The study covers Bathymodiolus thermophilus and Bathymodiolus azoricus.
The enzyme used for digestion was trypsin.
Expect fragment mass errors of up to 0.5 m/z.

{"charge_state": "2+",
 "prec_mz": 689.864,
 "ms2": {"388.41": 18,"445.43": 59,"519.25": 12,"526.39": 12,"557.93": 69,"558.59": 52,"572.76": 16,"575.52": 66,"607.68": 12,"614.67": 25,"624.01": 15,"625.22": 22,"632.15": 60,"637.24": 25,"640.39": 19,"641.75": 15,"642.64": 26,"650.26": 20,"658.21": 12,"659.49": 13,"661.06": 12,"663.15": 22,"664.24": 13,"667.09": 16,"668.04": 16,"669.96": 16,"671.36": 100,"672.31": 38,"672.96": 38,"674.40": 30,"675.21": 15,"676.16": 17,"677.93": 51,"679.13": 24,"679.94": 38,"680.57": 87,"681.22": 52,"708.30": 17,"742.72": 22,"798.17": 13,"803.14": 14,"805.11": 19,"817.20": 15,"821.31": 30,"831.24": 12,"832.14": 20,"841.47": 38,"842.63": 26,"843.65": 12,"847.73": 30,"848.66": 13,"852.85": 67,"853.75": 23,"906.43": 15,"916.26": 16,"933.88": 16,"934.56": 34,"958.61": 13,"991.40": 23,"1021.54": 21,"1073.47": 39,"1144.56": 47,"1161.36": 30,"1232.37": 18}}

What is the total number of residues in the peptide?
Its length is 14 residues.

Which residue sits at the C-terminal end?
Lysine (K).

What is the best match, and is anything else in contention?
#1 AYADDTAIIGGIAK [99%]

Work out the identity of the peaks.
388.41 -> y4 | 445.43 -> y5 | 558.59 -> y6 | 572.76 -> y12++ | 637.24 -> b6 | 671.36 -> y7 | 672.31 -> y7 13C | 680.57 -> prec-H2O++ | 708.30 -> b7 | 821.31 -> b8 | 934.56 -> b9 | 958.61 -> y10 | 991.40 -> b10 | 1073.47 -> y11 | 1144.56 -> y12 | 1161.36 -> b12 | 1232.37 -> b13

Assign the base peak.
Ion y7 is the peak at m/z 671.36: the last 7 residues (IIGGIAK), charge 1+.

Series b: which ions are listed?
b6, b7, b8, b9, b10, b12 and b13.